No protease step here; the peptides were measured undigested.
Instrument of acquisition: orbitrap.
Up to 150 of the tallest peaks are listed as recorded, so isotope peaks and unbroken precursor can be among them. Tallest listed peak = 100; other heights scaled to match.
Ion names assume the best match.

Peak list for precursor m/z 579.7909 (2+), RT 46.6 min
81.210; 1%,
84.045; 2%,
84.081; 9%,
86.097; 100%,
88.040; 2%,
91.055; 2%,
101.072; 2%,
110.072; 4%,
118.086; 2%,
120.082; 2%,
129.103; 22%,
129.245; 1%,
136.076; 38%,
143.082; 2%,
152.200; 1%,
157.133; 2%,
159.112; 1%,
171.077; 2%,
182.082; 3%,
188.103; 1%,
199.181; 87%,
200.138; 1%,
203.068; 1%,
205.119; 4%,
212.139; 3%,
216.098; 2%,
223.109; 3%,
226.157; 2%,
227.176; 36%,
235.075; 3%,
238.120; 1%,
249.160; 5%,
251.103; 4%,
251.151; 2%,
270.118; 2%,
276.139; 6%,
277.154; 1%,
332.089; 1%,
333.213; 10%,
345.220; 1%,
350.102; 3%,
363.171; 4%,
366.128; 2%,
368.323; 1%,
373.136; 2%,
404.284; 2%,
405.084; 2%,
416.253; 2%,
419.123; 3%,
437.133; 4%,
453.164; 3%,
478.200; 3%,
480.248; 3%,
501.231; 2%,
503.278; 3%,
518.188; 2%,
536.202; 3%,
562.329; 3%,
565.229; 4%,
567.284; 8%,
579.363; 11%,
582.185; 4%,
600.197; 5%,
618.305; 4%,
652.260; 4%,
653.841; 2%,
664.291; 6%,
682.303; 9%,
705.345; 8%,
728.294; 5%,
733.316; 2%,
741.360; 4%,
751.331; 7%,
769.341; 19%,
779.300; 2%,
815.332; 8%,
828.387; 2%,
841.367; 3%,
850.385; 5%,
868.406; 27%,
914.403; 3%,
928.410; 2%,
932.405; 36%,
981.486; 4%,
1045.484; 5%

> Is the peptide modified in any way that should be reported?
Yes. The peptide carries the following: oxidation on M7.

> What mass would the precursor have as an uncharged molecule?
With 1.00728 as the proton mass, (m/z − 1.00728) × 2 = 1157.567 Da.

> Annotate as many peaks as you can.
118.086 → y1 +V
205.119 → y2 +S
333.213 → y3 +K
480.248 → y4 +M(ox)
567.284 → y5 +S
682.303 → y6 +D
769.341 → y7 +S
932.405 → y8 +Y
1045.484 → y9 +L
227.176 → b2 +IL
416.253 → y4-CH4SO
664.291 → y6-H2O
705.345 → y7-CH4SO
751.331 → y7-H2O
868.406 → y8-CH4SO
914.403 → y8-H2O
981.486 → y9-CH4SO
199.181 → a2
203.068 → internal SD
223.109 → internal YS-CO
235.075 → internal SM(ox)
249.160 → internal LY-CO
251.103 → internal YS
276.139 → internal M(ox)K
277.154 → internal LY
332.089 → internal DSM(ox)-H2O
350.102 → internal DSM(ox)
363.171 → internal SM(ox)K
366.128 → internal YSD
437.133 → internal SDSM(ox)
453.164 → internal YSDS
478.200 → internal DSM(ox)K
84.081 → K-NH3 immonium
86.097 → L/I immonium
88.040 → D immonium
136.076 → Y immonium

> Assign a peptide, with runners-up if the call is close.
ILYSDSM(ox)KSV
Assignment confidence: 99%

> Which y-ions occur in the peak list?
y1, y2, y3, y4, y5, y6, y7, y8 and y9.

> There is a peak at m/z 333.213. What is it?
At m/z 333.213 the ion is y3, which denotes the last 3 residues (KSV), charge 1+.